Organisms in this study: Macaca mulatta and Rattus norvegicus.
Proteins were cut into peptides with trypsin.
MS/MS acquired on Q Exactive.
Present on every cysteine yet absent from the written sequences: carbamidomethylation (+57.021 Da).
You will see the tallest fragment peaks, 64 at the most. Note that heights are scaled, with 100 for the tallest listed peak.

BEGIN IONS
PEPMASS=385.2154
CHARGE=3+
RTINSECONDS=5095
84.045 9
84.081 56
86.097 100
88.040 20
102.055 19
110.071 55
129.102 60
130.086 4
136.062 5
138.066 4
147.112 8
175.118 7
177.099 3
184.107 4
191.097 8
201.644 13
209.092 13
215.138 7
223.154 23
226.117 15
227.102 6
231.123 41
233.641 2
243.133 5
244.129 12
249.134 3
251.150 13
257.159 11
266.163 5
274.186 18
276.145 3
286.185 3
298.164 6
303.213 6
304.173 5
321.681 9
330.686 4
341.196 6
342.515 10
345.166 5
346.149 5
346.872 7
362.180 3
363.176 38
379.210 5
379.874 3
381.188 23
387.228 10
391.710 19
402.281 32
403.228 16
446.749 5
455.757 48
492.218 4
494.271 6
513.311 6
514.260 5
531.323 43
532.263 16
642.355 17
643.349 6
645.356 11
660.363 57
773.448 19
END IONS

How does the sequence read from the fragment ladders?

The neutral mass calculated from the precursor m/z 385.2154 and charge 3+ is 1152.624 Da.

Series: y; read from: C-terminus; start: water plus a proton (19.018):
y1 147.112: +128.094 = K
y2 303.213: +156.101 = R
y3 402.281: +99.068 = V
y4 531.323: +129.042 = E
y5 660.363: +129.040 = E
y6 773.448: +113.085 = L/I
Spacing between the final y ion and MH+: 380.18 = a stretch of undetermined residues

Here is the b series, read from the N-terminus and starting from a proton (1.007):
b2 244.129: +243.122 = maybe D + K, or R + S; order not shown
b3 381.188: +137.059 = H
b4 494.271: +113.083 = L/I

The steps fix [243.122 Da]HLEEVRK, where a mass stands for residues that they leave open. L is written for L/I.

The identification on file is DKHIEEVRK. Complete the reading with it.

The gap of 243.122 is DK, calculated 243.122.
Total: 1152.625 Da calculated, 1152.624 Da from the precursor.

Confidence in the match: high, 99%
Peak labels: 147.11 = y1 | 303.21 = y2 | 402.28 = y3 | 201.64 = y3 2+ | 531.32 = y4 | 266.16 = y4 2+ | 660.36 = y5 | 330.69 = y5 2+ | 773.45 = y6 | 387.23 = y6 2+ | 455.76 = y7 2+ | 304.17 = y7 3+ | 346.87 = y8 3+ | 244.13 = b2 | 381.19 = b3 | 191.10 = b3 2+ | 494.27 = b4 | 129.10 = y1-H2O | 130.09 = y1-NH3 | 286.19 = y2-NH3 | 513.31 = y4-H2O | 257.16 = y4-H2O 2+ | 642.36 = y5-H2O | 321.68 = y5-H2O 2+ | 446.75 = y7-H2O 2+ | 226.12 = b2-H2O | 227.10 = b2-NH3 | 363.18 = b3-H2O | 88.04 = a1 | 379.21 = precursor-H2O 3+ | 215.14 = internal-IE-CO | 223.15 = internal-HI-CO | 243.13 = internal-IE | 251.15 = internal-HI | 514.26 = internal-EEVR | 84.05 = E-H2O immonium | 84.08 = K-NH3 immonium | 86.10 = L/I immonium | 102.06 = E immonium | 110.07 = H immonium